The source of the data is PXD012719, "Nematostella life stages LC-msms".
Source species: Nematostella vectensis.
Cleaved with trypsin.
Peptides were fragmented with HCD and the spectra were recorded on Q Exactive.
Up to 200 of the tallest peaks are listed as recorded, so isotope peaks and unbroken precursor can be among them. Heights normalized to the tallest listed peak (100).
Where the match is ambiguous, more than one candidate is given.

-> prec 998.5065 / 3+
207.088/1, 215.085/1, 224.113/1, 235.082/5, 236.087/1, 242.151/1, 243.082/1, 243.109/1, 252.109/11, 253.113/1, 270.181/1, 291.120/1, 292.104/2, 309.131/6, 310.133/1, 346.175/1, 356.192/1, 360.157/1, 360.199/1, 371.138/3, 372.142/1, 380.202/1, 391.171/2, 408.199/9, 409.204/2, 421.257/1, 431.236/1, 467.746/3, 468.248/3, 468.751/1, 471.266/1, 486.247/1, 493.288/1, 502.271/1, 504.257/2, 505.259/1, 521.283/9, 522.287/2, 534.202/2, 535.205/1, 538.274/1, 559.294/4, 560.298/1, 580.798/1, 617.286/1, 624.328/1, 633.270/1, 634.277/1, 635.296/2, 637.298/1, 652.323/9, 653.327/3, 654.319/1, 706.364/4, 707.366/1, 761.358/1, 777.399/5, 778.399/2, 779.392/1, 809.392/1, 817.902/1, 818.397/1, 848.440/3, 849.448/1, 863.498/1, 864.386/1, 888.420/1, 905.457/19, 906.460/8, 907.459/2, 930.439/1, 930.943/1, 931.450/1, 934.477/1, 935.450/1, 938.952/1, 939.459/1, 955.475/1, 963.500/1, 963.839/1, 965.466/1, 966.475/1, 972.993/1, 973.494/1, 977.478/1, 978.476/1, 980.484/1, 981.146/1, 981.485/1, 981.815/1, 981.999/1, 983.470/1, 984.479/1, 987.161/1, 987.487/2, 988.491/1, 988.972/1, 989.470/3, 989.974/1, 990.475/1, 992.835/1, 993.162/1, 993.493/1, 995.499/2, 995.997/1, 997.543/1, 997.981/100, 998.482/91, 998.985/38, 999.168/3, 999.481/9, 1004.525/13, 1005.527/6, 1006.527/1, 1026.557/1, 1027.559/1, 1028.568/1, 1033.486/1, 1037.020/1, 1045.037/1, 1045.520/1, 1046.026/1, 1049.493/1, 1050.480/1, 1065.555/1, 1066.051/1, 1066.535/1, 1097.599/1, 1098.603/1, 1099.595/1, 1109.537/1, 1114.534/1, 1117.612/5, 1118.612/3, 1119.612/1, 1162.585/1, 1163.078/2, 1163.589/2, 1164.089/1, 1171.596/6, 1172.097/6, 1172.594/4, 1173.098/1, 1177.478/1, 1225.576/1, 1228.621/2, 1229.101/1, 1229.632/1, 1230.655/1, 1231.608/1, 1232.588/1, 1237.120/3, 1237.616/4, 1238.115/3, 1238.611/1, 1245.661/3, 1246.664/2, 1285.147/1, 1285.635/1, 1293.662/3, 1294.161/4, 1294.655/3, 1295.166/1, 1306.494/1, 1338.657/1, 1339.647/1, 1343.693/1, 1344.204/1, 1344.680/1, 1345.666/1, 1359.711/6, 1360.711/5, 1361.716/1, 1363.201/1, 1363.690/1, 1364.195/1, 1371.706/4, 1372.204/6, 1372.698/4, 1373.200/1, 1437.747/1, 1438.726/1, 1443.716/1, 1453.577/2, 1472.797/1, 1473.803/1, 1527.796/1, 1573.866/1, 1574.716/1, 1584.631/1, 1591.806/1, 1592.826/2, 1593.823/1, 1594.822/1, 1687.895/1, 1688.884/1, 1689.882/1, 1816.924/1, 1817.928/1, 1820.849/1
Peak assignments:
360.199 → y3
431.236 → y4
502.271 → y5
559.294 → y6
706.364 → y7
777.399 → y8
848.440 → y9
905.457 → y10
1004.525 → y11
1117.612 → y12
1245.661 → y13
1359.711 → y14
1472.797 → y15
1687.895 → y17
1816.924 → y18
1065.555 → y21²⁺
1171.596 → y23²⁺
1237.120 → y24²⁺
1293.662 → y25²⁺
1371.706 → y27²⁺
252.109 → b2
309.131 → b3
408.199 → b4
521.283 → b5
652.323 → b6
935.450 → b9
1049.493 → b10
761.358 → b14²⁺
817.902 → b15²⁺
938.952 → b17²⁺
995.499 → b18²⁺
1045.037 → b19²⁺
1162.585 → y23-H2O²⁺
1163.078 → y23-NH3²⁺
1285.147 → y25-NH3²⁺
1363.201 → y27-NH3²⁺
235.082 → b2-NH3
291.120 → b3-H2O
292.104 → b3-NH3
391.171 → b4-NH3
504.257 → b5-NH3
635.296 → b6-NH3
809.392 → b15-NH3²⁺
930.439 → b17-NH3²⁺
224.113 → a2
380.202 → a4
493.288 → a5
624.328 → a6
992.835 → p-NH3³⁺
242.151 → int(QL)
243.109 → int(NQ)
270.181 → int(GVI)
356.192 → int(INQ)
236.087 → b2-NH3 M+1
253.113 → b2 M+1
310.133 → b3 M+1
409.204 → b4 M+1
505.259 → b5-NH3 M+1
522.287 → b5 M+1
560.298 → y6 M+1
653.327 → b6 M+1
707.366 → y7 M+1
778.399 → y8 M+1
818.397 → b15²⁺ M+1
849.448 → y9 M+1
906.460 → y10 M+1
907.459 → y10 M+2
930.943 → b17-NH3²⁺ M+1
931.450 → b17-NH3²⁺ M+2
939.459 → b17²⁺ M+1
993.162 → p-NH3³⁺ M+1
993.493 → p-NH3³⁺ M+2
995.997 → b18²⁺ M+1
1005.527 → y11 M+1
1006.527 → y11 M+2
1066.051 → y21²⁺ M+1
1118.612 → y12 M+1
1119.612 → y12 M+2
1163.589 → y23-NH3²⁺ M+1
1164.089 → y23-NH3²⁺ M+2
1172.097 → y23²⁺ M+1
1172.594 → y23²⁺ M+2
1173.098 → y23²⁺ M+3
1237.616 → y24²⁺ M+1
1238.115 → y24²⁺ M+2
1238.611 → y24²⁺ M+3
1246.664 → y13 M+1
1294.161 → y25²⁺ M+1
1294.655 → y25²⁺ M+2
1295.166 → y25²⁺ M+3
1360.711 → y14 M+1
1361.716 → y14 M+2
1372.204 → y27²⁺ M+1
1372.698 → y27²⁺ M+2
1373.200 → y27²⁺ M+3
1473.803 → y15 M+1
1688.884 → y17 M+1
1689.882 → y17 M+2
1817.928 → y18 M+1
Candidate peptides: {"NHGVIMPDANKENTINQLVGAAFGAAGQR": 0.99}
Modifications: none | Molecular formula: C127H205N41O41S | Calculated monoisotopic mass: 2992.4937 Da | Precursor error: +1.3 ppm | Cleavages seen: 23 of 28 | Observed mass: 2992.498 Da